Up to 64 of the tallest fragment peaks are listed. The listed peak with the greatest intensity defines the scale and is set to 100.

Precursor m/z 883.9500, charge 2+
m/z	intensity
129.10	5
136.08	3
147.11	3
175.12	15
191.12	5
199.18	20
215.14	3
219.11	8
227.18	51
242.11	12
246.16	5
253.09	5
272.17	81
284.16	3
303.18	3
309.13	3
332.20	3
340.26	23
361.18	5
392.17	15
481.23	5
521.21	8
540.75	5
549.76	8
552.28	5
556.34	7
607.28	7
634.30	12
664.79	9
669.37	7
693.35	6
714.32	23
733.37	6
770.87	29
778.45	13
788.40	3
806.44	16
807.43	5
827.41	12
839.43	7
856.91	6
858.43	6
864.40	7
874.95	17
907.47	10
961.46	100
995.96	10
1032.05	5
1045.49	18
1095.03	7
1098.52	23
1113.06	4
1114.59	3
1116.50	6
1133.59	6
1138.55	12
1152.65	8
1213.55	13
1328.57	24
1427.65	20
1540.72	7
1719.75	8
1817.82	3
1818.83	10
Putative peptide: ILIVDDHPMVIEGC(cam)R
Probability correct: 0.99
Modifications: carbamidomethylation on C14; Chemical formula: C76H127N21O23S2; Source protein: DNA-binding response regulator (EHO51_16485, A0A3G8MBN0); Location: 3-17; Stretches of unproven order: G13-C14
Labelled peaks:
129.10	5	?
136.08	3	?
147.11	3	?
175.12	15	y1
191.12	5	?
199.18	20	a2
215.14	3	?
219.11	8	?
227.18	51	b2
242.11	12	?
246.16	5	?
253.09	5	int(DH)
272.17	81	?
284.16	3	?
303.18	3	?
309.13	3	?
332.20	3	?
340.26	23	b3
361.18	5	?
392.17	15	y3
481.23	5	y8 2+
521.21	8	y4
540.75	5	y9-H2O 2+
549.76	8	y9 2+
552.28	5	?
556.34	7	?
607.28	7	y10 2+
634.30	12	y5
664.79	9	y11 2+
669.37	7	?
693.35	6	?
714.32	23	y12 2+
733.37	6	y6
770.87	29	y13 2+
778.45	13	a7
788.40	3	?
806.44	16	b7
807.43	5	?
827.41	12	y14 2+
839.43	7	?
856.91	6	?
858.43	6	?
864.40	7	y7
874.95	17	parent-H2O 2+
907.47	10	?
961.46	100	y8
995.96	10	?
1032.05	5	?
1045.49	18	?
1095.03	7	?
1098.52	23	y9
1113.06	4	?
1114.59	3	?
1116.50	6	?
1133.59	6	?
1138.55	12	?
1152.65	8	?
1213.55	13	y10
1328.57	24	y11
1427.65	20	y12
1540.72	7	y13
1719.75	8	?
1817.82	3	?
1818.83	10	?

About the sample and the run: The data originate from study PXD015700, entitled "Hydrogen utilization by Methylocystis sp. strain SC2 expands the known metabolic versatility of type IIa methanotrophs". The sample comes from Methylocystis hydrogenophila. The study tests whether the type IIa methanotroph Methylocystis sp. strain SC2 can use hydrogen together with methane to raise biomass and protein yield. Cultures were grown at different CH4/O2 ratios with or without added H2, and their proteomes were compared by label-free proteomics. Enzyme used for proteolysis: trypsin. Instrument for these spectra: Q Exactive.